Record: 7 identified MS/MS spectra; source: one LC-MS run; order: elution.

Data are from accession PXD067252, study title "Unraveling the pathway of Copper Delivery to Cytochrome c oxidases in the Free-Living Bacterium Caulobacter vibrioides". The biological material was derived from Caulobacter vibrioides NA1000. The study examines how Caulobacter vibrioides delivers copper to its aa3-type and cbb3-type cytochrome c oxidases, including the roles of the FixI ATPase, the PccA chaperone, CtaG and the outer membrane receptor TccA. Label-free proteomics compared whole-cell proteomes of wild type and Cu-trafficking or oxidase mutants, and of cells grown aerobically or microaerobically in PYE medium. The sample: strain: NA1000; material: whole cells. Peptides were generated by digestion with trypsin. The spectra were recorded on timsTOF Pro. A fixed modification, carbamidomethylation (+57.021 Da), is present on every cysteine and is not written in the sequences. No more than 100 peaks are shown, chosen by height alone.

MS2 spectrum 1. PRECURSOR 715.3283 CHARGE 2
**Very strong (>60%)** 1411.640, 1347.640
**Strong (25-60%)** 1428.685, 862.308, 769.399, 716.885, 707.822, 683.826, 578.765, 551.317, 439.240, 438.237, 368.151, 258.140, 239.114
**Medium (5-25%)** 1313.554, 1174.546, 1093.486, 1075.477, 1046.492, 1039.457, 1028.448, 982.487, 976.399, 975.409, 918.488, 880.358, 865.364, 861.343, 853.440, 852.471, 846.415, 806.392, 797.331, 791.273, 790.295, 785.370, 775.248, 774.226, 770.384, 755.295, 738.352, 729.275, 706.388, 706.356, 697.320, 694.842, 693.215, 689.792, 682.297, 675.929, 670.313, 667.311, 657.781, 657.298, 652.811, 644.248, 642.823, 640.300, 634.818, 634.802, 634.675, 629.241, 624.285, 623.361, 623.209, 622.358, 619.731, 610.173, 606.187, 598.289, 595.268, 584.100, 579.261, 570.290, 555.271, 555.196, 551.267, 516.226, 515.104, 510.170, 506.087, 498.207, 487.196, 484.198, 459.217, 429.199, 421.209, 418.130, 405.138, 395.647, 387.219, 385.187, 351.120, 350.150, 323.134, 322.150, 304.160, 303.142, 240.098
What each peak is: 239.114: b2-H2O; 240.098: b2-NH3; 258.140: y2-NH3; 368.151: b3-NH3; 385.187: b3; 421.209: y3-NH3; 438.237: y3; 551.317: y4; 578.765: y9-NH3 2+; 622.358: y5; 644.248: b5-NH3; 769.399: y6; 790.295: b6-H2O; 791.273: b6-NH3; 861.343: b7-H2O; 862.308: b7-NH3; 975.409: b8-NH3; 1028.448: y8-NH3
Suggested sequence: QQQEM(+15.99)M(+15.99)ALYQK
Certainty: 0.99

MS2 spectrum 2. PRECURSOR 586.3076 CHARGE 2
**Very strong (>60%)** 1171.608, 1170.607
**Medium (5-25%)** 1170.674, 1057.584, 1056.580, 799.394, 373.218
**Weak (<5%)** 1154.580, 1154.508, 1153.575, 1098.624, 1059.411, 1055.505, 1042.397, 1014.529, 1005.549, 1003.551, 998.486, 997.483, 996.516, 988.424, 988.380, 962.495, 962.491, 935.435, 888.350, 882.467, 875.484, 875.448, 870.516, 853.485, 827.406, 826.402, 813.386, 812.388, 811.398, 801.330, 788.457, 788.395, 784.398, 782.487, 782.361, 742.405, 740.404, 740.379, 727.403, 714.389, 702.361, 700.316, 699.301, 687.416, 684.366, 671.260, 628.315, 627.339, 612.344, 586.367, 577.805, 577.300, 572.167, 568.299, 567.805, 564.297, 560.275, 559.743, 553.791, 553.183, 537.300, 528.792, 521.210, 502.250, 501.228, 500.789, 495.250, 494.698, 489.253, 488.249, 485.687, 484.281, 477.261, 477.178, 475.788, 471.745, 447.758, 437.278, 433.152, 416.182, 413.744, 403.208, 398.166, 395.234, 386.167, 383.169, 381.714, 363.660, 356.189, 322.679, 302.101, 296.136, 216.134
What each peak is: 302.101: b3; 322.679: y5 2+; 356.189: y3-NH3; 373.218: y3; 488.249: y4; 489.253: y4 isotope; 528.792: y9 2+; 577.300: p-H2O 2+; 577.805: p-H2O 2+ isotope; 684.366: b6; 740.404: y6-NH3; 782.361: b7-NH3; 799.394: b7; 853.485: y7-NH3; 870.516: y7; 997.483: b9; 998.486: b9 isotope; 1056.580: y9; 1057.584: y9 isotope; 1171.608: p
Suggested sequence: DGEILRDPTR
Certainty: 0.90

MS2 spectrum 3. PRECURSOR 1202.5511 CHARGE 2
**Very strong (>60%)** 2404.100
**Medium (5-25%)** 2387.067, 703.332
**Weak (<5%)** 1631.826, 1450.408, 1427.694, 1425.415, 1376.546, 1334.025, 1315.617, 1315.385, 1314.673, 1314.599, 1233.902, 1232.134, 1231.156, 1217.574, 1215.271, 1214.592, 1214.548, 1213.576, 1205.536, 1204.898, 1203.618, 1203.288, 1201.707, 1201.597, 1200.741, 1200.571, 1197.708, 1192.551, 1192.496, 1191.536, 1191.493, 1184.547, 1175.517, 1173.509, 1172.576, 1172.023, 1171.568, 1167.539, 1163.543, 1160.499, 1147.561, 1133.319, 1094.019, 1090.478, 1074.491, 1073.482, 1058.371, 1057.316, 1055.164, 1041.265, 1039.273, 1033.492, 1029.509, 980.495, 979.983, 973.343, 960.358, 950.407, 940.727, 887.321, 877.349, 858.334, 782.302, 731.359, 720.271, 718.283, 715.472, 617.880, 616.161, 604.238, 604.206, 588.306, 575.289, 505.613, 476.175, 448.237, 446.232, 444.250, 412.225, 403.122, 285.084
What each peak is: 446.232: y4; 476.175: b4; 604.238: b5; 703.332: y6; 718.283: b6; 858.334: b8-H2O; 960.358: b9-NH3; 1090.478: b10; 1173.509: b11-H2O; 1191.536: b11; 1213.576: y11; 1427.694: y13; 2404.100: p
Suggested sequence: AM(+15.99)EQQNGTTLTPDQAVEQGVDR
Certainty: 0.90

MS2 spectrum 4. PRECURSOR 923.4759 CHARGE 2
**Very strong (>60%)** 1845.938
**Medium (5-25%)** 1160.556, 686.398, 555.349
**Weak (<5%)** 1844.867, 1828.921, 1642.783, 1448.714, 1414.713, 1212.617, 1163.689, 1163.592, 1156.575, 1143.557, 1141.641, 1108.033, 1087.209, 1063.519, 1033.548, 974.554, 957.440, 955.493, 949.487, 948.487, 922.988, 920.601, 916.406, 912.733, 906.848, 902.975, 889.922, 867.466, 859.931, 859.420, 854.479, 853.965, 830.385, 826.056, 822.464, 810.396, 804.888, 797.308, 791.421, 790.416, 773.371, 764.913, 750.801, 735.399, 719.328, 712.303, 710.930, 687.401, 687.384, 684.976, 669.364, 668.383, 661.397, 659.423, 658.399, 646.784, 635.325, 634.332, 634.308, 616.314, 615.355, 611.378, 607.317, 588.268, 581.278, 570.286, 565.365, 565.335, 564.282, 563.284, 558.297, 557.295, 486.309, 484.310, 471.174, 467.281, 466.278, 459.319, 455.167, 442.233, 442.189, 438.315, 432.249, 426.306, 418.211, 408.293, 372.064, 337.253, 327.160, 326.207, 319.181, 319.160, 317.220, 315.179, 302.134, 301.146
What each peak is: 301.146: y3-H2O; 302.134: y3-NH3; 319.160: y3; 337.253: b3-H2O; 432.249: y4; 467.281: b4-NH3; 484.310: b4; 555.349: b5; 563.284: y5; 616.314: y6-H2O; 634.332: y6; 658.399: a6; 668.383: b6-H2O; 669.364: b6-NH3; 686.398: b6; 687.401: b6 isotope; 773.371: y8-NH3; 790.416: y8; 791.421: y8 isotope; 859.420: y17 2+; 948.487: y10; 949.487: y10 isotope; 955.493: b9; 1063.519: y11; 1160.556: y12; 1212.617: b12; 1414.713: b14; 1642.783: b16; 1845.938: p
Suggested sequence: KILEAMPDGTGVAMIDGK
Certainty: 0.90

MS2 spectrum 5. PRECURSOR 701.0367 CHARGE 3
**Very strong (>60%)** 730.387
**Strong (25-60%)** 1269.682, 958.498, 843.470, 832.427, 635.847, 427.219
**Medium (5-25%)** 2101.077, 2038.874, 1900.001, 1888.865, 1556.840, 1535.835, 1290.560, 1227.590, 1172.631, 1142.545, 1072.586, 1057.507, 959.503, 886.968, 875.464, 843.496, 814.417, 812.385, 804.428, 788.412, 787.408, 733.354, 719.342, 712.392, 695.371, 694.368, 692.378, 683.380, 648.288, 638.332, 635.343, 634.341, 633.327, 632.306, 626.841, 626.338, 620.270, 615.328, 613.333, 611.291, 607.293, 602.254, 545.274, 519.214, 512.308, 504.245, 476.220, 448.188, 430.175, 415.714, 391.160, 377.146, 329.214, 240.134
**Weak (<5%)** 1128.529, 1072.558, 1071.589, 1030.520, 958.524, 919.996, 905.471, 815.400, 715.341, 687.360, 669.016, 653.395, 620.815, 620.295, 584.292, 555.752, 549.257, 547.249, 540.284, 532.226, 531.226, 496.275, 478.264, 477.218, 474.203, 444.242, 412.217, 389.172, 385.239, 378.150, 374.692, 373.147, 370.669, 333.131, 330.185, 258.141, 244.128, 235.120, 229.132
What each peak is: 240.134: b3-H2O; 244.128: ATA internal; 258.141: b3; 377.146: TGAM(+15.99) internal; 378.150: TGAM(+15.99) internal isotope; 412.217: b5-CH4SO; 427.219: PTID internal; 476.220: b5; 478.264: y4-H2O; 496.275: y4; 547.249: b6; 615.328: y5-H2O; 626.338: y11-H2O 2+; 626.841: y11-NH3 2+; 633.327: y5; 683.380: y12-NH3 2+; 719.342: b8; 730.387: y6; 804.428: y15-H2O 2+; 814.417: b9-H2O; 832.427: b9; 843.470: y7; 886.968: y16 2+; 958.498: y8; 959.503: y8 isotope; 1030.520: b11; 1071.589: y9; 1172.631: y10; 1269.682: y11
Suggested sequence: VTGAM(+15.99)ATALPTIDIPHTTFK
Certainty: 0.99

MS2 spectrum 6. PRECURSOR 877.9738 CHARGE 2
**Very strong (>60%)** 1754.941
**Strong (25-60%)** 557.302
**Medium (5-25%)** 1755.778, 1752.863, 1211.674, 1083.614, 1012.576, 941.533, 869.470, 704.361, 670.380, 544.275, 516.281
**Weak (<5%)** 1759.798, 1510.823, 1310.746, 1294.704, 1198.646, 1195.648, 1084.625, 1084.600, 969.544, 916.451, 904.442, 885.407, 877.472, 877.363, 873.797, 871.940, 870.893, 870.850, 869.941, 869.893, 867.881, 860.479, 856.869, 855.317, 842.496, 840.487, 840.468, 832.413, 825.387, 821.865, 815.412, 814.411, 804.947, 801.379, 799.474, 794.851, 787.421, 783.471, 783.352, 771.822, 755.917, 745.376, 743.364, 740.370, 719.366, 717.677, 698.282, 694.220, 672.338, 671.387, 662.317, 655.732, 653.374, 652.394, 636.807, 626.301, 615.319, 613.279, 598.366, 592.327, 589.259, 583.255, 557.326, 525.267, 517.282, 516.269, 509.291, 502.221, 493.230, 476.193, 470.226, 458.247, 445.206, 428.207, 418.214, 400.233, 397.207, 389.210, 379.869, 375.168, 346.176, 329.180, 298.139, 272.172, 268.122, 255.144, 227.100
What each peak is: 255.144: y2-NH3; 272.172: y2; 298.139: PEA internal; 346.176: a3; 397.207: PEAV internal; 445.206: b4; 516.281: a5; 525.267: PEAVQ internal; 544.275: b5; 557.302: y5; 670.380: y6; 671.387: y6 isotope; 672.338: b6; 743.364: b7; 755.917: y15 2+; 783.471: y7; 814.411: b8; 840.487: y8; 869.470: p-NH3 2+; 941.533: y9; 1012.576: y10; 1083.614: y11; 1084.625: y11 isotope; 1198.646: b12; 1211.674: y12; 1310.746: y13; 1510.823: y15; 1754.941: p
Suggested sequence: FPEAVQAATGLLPSTPR
Certainty: 0.99

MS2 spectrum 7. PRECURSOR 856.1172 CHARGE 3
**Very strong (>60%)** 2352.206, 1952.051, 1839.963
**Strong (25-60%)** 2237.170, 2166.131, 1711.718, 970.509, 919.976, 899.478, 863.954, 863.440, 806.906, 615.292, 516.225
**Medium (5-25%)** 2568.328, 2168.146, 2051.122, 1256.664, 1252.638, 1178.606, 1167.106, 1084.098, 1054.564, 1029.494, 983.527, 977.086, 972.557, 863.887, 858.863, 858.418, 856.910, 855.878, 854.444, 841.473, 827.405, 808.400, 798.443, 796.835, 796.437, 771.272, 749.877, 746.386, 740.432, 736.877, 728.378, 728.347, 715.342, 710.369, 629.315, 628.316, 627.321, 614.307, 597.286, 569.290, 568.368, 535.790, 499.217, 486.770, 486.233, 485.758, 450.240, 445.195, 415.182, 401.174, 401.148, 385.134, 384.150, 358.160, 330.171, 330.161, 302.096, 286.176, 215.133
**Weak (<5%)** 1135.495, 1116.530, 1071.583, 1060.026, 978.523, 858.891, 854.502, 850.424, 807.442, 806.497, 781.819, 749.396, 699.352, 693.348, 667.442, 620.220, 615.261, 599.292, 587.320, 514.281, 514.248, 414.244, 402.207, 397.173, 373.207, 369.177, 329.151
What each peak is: 302.096: DAD internal; 330.161: b3; 358.160: DLE internal; 414.244: y4; 415.182: LDAD internal; 450.240: y8 2+; 485.758: y9 2+; 486.233: PEMK internal; 516.225: b5; 597.286: b6-H2O; 615.292: b6; 628.316: y12 2+; 710.369: b7-H2O; 728.378: b7; 749.396: y14 2+; 806.906: y15 2+; 841.473: b8; 850.424: p-NH3 3+; 854.444: y16-H2O 2+; 863.440: y16 2+; 899.478: y8; 919.976: y17 2+; 970.509: y9; 1952.051: y18; 2051.122: y19; 2166.131: y20; 2237.170: y21; 2352.206: y22
Suggested sequence: TLDADVIILDLEDAVAPEMKPAAR
Certainty: 0.99